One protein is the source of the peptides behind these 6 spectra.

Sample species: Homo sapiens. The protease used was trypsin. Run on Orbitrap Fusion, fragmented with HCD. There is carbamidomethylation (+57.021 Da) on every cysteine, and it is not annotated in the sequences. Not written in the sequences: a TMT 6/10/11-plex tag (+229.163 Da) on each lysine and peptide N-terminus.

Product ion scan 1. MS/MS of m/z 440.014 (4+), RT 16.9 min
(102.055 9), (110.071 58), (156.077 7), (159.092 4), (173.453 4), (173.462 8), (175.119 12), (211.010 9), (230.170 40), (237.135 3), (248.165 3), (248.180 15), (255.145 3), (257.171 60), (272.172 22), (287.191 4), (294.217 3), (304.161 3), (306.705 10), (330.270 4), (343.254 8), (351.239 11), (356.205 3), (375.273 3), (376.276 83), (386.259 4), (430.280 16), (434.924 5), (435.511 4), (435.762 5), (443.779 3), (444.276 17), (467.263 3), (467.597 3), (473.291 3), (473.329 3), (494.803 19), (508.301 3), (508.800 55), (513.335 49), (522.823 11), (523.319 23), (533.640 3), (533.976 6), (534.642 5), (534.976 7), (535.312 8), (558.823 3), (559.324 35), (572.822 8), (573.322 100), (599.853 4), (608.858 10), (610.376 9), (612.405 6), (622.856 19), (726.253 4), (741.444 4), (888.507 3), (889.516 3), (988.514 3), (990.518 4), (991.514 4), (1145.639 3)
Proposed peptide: KNWEEVHK [99%]
Fragment ions:
(102.055 9) immonium E, (110.071 58) immonium H, (156.077 7) unassigned, (159.092 4) immonium W, (173.453 4) unassigned, (173.462 8) unassigned, (175.119 12) unassigned, (211.010 9) unassigned, (230.170 40) intact tag, (237.135 3) int. VH, (248.165 3) unassigned, (248.180 15) unassigned, (255.145 3) unassigned, (257.171 60) y(2)(2+), (272.172 22) unassigned, (287.191 4) unassigned, (294.217 3) b(1)(2+), (304.161 3) unassigned, (306.705 10) y(3)(2+), (330.270 4) unassigned, (343.254 8) unassigned, (351.239 11) b(2)(2+), (356.205 3) unassigned, (375.273 3) unassigned, (376.276 83) y(1), (386.259 4) unassigned, (430.280 16) unassigned, (434.924 5) unassigned, (435.511 4) p-H2O(4+), (435.762 5) p-H2O(4+) M+1, (443.779 3) unassigned, (444.276 17) b(3)(2+), (467.263 3) unassigned, (467.597 3) unassigned, (473.291 3) unassigned, (473.329 3) unassigned, (494.803 19) unassigned, (508.301 3) unassigned, (508.800 55) b(4)(2+), (513.335 49) y(2), (522.823 11) unassigned, (523.319 23) unassigned, (533.640 3) unassigned, (533.976 6) unassigned, (534.642 5) unassigned, (534.976 7) unassigned, (535.312 8) unassigned, (558.823 3) unassigned, (559.324 35) unassigned, (572.822 8) unassigned, (573.322 100) b(5)(2+), (599.853 4) unassigned, (608.858 10) unassigned, (610.376 9) unassigned, (612.405 6) y(3), (622.856 19) b(6)(2+), (726.253 4) unassigned, (741.444 4) y(4), (888.507 3) unassigned, (889.516 3) unassigned, (988.514 3) unassigned, (990.518 4) unassigned, (991.514 4) unassigned, (1145.639 3) b(5)

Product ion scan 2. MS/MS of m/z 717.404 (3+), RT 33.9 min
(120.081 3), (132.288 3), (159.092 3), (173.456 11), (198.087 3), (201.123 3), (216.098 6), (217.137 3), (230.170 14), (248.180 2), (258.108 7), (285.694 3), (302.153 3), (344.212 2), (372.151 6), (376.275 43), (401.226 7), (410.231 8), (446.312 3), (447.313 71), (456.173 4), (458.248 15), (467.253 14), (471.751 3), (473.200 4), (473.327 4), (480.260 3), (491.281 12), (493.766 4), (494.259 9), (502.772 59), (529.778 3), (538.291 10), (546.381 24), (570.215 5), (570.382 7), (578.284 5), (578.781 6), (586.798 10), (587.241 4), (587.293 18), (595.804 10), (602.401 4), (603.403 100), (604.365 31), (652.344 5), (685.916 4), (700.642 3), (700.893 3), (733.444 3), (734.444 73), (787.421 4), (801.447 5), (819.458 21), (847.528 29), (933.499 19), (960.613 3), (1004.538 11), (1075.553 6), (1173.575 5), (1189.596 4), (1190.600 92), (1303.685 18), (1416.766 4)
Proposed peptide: NFINTNAADIIMGVAK [99%]
Fragment ions:
(120.081 3) immonium F, (132.288 3) unassigned, (159.092 3) unassigned, (173.456 11) unassigned, (198.087 3) int. NT-H2O, (201.123 3) unassigned, (216.098 6) int. NT, (217.137 3) unassigned, (230.170 14) intact tag, (248.180 2) unassigned, (258.108 7) int. AAD, (285.694 3) unassigned, (302.153 3) int. IMG, (344.212 2) b(1), (372.151 6) int. NAAD, (376.275 43) y(1), (401.226 7) unassigned, (410.231 8) unassigned, (446.312 3) unassigned, (447.313 71) y(2), (456.173 4) unassigned, (458.248 15) unassigned, (467.253 14) unassigned, (471.751 3) unassigned, (473.200 4) unassigned, (473.327 4) unassigned, (480.260 3) unassigned, (491.281 12) b(2), (493.766 4) unassigned, (494.259 9) unassigned, (502.772 59) unassigned, (529.778 3) unassigned, (538.291 10) unassigned, (546.381 24) y(3), (570.215 5) unassigned, (570.382 7) unassigned, (578.284 5) unassigned, (578.781 6) unassigned, (586.798 10) unassigned, (587.241 4) unassigned, (587.293 18) unassigned, (595.804 10) unassigned, (602.401 4) unassigned, (603.403 100) y(4), (604.365 31) b(3), (652.344 5) unassigned, (685.916 4) unassigned, (700.642 3) unassigned, (700.893 3) unassigned, (733.444 3) unassigned, (734.444 73) y(5), (787.421 4) unassigned, (801.447 5) b(5)-H2O, (819.458 21) b(5), (847.528 29) y(6), (933.499 19) b(6), (960.613 3) y(7), (1004.538 11) b(7), (1075.553 6) unassigned, (1173.575 5) b(9)-NH3, (1189.596 4) unassigned, (1190.600 92) b(9), (1303.685 18) b(10), (1416.766 4) b(11)

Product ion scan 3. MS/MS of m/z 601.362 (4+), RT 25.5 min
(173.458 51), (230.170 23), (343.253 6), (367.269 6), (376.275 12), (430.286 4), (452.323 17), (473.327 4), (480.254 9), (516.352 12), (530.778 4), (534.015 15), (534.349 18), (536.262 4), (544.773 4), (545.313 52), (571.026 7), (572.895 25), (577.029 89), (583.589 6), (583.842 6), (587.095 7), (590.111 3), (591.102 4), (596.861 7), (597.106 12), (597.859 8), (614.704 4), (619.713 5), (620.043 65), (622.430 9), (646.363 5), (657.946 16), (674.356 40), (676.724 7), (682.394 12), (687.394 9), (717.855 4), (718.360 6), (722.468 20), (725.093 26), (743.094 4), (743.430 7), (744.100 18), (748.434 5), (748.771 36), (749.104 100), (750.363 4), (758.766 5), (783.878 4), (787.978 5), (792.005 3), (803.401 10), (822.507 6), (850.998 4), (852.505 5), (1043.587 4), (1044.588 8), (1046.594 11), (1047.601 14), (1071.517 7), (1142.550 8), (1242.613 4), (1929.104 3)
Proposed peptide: LSDEEREAVLQGLKK [99%]
Fragment ions:
(173.458 51) unassigned, (230.170 23) intact tag, (343.253 6) b(1), (367.269 6) y(2)(2+), (376.275 12) y(1), (430.286 4) b(2), (452.323 17) y(4)(2+), (473.327 4) unassigned, (480.254 9) b(6)(2+), (516.352 12) y(5)(2+), (530.778 4) unassigned, (534.015 15) y(10)(3+), (534.349 18) y(10)(3+) M+1, (536.262 4) b(7)-NH3(2+), (544.773 4) b(7)(2+), (545.313 52) b(3), (571.026 7) unassigned, (572.895 25) y(6)(2+), (577.029 89) y(11)(3+), (583.589 6) unassigned, (583.842 6) unassigned, (587.095 7) unassigned, (590.111 3) unassigned, (591.102 4) unassigned, (596.861 7) p-H2O(4+), (597.106 12) p-NH3(4+), (597.859 8) unassigned, (614.704 4) unassigned, (619.713 5) unassigned, (620.043 65) y(12)(3+), (622.430 9) y(7)(2+), (646.363 5) a(4), (657.946 16) y(8)(2+), (674.356 40) b(4), (676.724 7) unassigned, (682.394 12) unassigned, (687.394 9) y(14)(3+), (717.855 4) unassigned, (718.360 6) unassigned, (722.468 20) y(9)(2+), (725.093 26) unassigned, (743.094 4) unassigned, (743.430 7) unassigned, (744.100 18) unassigned, (748.434 5) unassigned, (748.771 36) unassigned, (749.104 100) unassigned, (750.363 4) unassigned, (758.766 5) unassigned, (783.878 4) unassigned, (787.978 5) unassigned, (792.005 3) y(10)-NH3(2+), (803.401 10) b(5), (822.507 6) unassigned, (850.998 4) unassigned, (852.505 5) unassigned, (1043.587 4) unassigned, (1044.588 8) unassigned, (1046.594 11) unassigned, (1047.601 14) unassigned, (1071.517 7) b(7)-NH3, (1142.550 8) b(8)-NH3, (1242.613 4) unassigned, (1929.104 3) unassigned

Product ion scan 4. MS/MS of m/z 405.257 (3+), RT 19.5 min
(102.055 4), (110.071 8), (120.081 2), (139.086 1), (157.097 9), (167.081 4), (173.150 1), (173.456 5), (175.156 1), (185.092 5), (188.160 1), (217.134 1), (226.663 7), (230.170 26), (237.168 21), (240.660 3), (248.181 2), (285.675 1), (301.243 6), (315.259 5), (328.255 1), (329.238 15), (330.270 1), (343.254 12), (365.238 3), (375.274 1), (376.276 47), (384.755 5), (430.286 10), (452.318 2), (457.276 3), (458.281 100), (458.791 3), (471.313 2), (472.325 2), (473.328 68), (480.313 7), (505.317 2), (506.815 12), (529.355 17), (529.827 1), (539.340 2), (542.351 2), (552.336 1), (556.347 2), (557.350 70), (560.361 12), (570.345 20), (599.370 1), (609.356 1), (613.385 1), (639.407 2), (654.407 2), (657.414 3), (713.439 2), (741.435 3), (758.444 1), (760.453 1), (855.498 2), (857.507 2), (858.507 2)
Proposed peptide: VEVPSPK [99%]
Fragment ions:
(102.055 4) immonium E, (110.071 8) unassigned, (120.081 2) unassigned, (139.086 1) unassigned, (157.097 9) int. PS-CO, (167.081 4) int. PS-H2O, (173.150 1) unassigned, (173.456 5) unassigned, (175.156 1) unassigned, (185.092 5) int. PS, (188.160 1) unassigned, (217.134 1) unassigned, (226.663 7) unassigned, (230.170 26) intact tag, (237.168 21) y(2)(2+), (240.660 3) unassigned, (248.181 2) unassigned, (285.675 1) unassigned, (301.243 6) a(1), (315.259 5) unassigned, (328.255 1) unassigned, (329.238 15) b(1), (330.270 1) unassigned, (343.254 12) unassigned, (365.238 3) unassigned, (375.274 1) unassigned, (376.276 47) y(1), (384.755 5) unassigned, (430.286 10) a(2), (452.318 2) unassigned, (457.276 3) unassigned, (458.281 100) b(2), (458.791 3) unassigned, (471.313 2) unassigned, (472.325 2) unassigned, (473.328 68) y(2), (480.313 7) unassigned, (505.317 2) unassigned, (506.815 12) unassigned, (529.355 17) a(3), (529.827 1) unassigned, (539.340 2) b(3)-H2O, (542.351 2) y(3)-H2O, (552.336 1) unassigned, (556.347 2) unassigned, (557.350 70) b(3), (560.361 12) y(3), (570.345 20) unassigned, (599.370 1) unassigned, (609.356 1) unassigned, (613.385 1) unassigned, (639.407 2) y(4)-H2O, (654.407 2) b(4), (657.414 3) y(4), (713.439 2) a(5), (741.435 3) b(5), (758.444 1) unassigned, (760.453 1) unassigned, (855.498 2) unassigned, (857.507 2) unassigned, (858.507 2) unassigned

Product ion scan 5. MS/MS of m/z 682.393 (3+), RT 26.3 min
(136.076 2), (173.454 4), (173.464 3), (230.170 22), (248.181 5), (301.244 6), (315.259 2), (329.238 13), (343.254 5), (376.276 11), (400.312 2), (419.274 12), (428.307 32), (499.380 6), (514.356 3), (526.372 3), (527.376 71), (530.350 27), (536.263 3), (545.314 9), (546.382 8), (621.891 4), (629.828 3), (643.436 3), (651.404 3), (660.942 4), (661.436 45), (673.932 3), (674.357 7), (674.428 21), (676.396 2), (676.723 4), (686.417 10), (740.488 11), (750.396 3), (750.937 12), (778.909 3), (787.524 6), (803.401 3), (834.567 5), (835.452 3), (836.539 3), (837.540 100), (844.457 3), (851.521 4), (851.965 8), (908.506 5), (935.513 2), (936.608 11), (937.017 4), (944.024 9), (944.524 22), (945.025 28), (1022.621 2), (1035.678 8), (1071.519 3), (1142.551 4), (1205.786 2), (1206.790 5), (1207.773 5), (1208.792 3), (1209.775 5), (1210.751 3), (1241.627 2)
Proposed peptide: LSDEEREAVLQGLK [99%]
Fragment ions:
(136.076 2) unassigned, (173.454 4) unassigned, (173.464 3) unassigned, (230.170 22) intact tag, (248.181 5) unassigned, (301.244 6) unassigned, (315.259 2) a(1), (329.238 13) unassigned, (343.254 5) b(1), (376.276 11) y(1), (400.312 2) unassigned, (419.274 12) unassigned, (428.307 32) unassigned, (499.380 6) unassigned, (514.356 3) unassigned, (526.372 3) unassigned, (527.376 71) unassigned, (530.350 27) unassigned, (536.263 3) b(7)-NH3(2+), (545.314 9) b(3), (546.382 8) y(3), (621.891 4) y(9)(2+), (629.828 3) b(9)(2+), (643.436 3) unassigned, (651.404 3) unassigned, (660.942 4) unassigned, (661.436 45) unassigned, (673.932 3) unassigned, (674.357 7) b(4), (674.428 21) unassigned, (676.396 2) p-H2O(3+), (676.723 4) p-NH3(3+), (686.417 10) y(10)(2+), (740.488 11) unassigned, (750.396 3) b(11)(2+), (750.937 12) y(11)(2+), (778.909 3) b(12)(2+), (787.524 6) y(5), (803.401 3) b(5), (834.567 5) unassigned, (835.452 3) b(13)(2+), (836.539 3) unassigned, (837.540 100) unassigned, (844.457 3) unassigned, (851.521 4) unassigned, (851.965 8) y(13)(2+), (908.506 5) unassigned, (935.513 2) unassigned, (936.608 11) unassigned, (937.017 4) unassigned, (944.024 9) unassigned, (944.524 22) unassigned, (945.025 28) unassigned, (1022.621 2) unassigned, (1035.678 8) unassigned, (1071.519 3) b(7)-NH3, (1142.551 4) b(8)-NH3, (1205.786 2) unassigned, (1206.790 5) unassigned, (1207.773 5) unassigned, (1208.792 3) unassigned, (1209.775 5) unassigned, (1210.751 3) unassigned, (1241.627 2) b(9)-NH3
Apparently also in the isolation window: VVVPPLPGK/2 at m/z 682.46, with b(2) at 428.307; b(3) at 527.376; y(3) at 530.350; y(4) at 643.436; y(5) at 740.488; b(6) at 834.567; y(6) at 837.540; y(7) at 936.608; y(8) at 1035.678

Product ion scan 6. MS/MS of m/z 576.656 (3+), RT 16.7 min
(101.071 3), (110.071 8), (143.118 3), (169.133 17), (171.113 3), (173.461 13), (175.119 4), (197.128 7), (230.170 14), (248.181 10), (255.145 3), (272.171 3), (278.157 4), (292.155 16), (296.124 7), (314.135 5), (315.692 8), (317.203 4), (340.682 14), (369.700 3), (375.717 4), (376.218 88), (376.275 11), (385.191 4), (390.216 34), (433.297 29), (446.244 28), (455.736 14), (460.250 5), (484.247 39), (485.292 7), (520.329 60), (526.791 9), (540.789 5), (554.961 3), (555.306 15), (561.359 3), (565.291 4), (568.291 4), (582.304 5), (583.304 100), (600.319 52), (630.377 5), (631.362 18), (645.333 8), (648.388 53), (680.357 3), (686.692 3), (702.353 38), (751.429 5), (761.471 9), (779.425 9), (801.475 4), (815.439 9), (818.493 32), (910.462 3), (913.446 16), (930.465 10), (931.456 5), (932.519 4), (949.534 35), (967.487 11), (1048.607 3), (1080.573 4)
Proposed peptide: TDHPVMGIQSGK [99%]
Fragment ions:
(101.071 3) immonium Q, (110.071 8) immonium H, (143.118 3) int. GI-CO, (169.133 17) int. PV-CO, (171.113 3) int. GI, (173.461 13) unassigned, (175.119 4) unassigned, (197.128 7) int. PV, (230.170 14) intact tag, (248.181 10) unassigned, (255.145 3) unassigned, (272.171 3) unassigned, (278.157 4) unassigned, (292.155 16) b(3)(2+), (296.124 7) unassigned, (314.135 5) unassigned, (315.692 8) y(4)-H2O(2+), (317.203 4) unassigned, (340.682 14) b(4)(2+), (369.700 3) unassigned, (375.717 4) unassigned, (376.218 88) unassigned, (376.275 11) y(1), (385.191 4) int. PVMG, (390.216 34) b(5)(2+), (433.297 29) y(2), (446.244 28) b(2), (455.736 14) b(6)(2+), (460.250 5) unassigned, (484.247 39) b(7)(2+), (485.292 7) unassigned, (520.329 60) y(3), (526.791 9) unassigned, (540.789 5) b(8)(2+), (554.961 3) unassigned, (555.306 15) a(3), (561.359 3) unassigned, (565.291 4) b(3)-H2O, (568.291 4) unassigned, (582.304 5) unassigned, (583.304 100) b(3), (600.319 52) unassigned, (630.377 5) y(4)-H2O, (631.362 18) y(4)-NH3, (645.333 8) unassigned, (648.388 53) y(4), (680.357 3) b(4), (686.692 3) unassigned, (702.353 38) unassigned, (751.429 5) a(5), (761.471 9) y(5), (779.425 9) b(5), (801.475 4) unassigned, (815.439 9) unassigned, (818.493 32) y(6), (910.462 3) b(6), (913.446 16) unassigned, (930.465 10) unassigned, (931.456 5) unassigned, (932.519 4) unassigned, (949.534 35) y(7), (967.487 11) b(7), (1048.607 3) y(8), (1080.573 4) b(8)

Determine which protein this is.
Enkurin (ENKUR, Q8TC29).

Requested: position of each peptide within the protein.
VEVPSPK (54-60), TDHPVMGIQSGK (92-103), NFINTNAADIIMGVAK (104-119), LSDEEREAVLQGLK (188-201), LSDEEREAVLQGLKK (188-202), KNWEEVHK (202-209).

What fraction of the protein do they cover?
Coverage by residue: 57 of 256 (22%).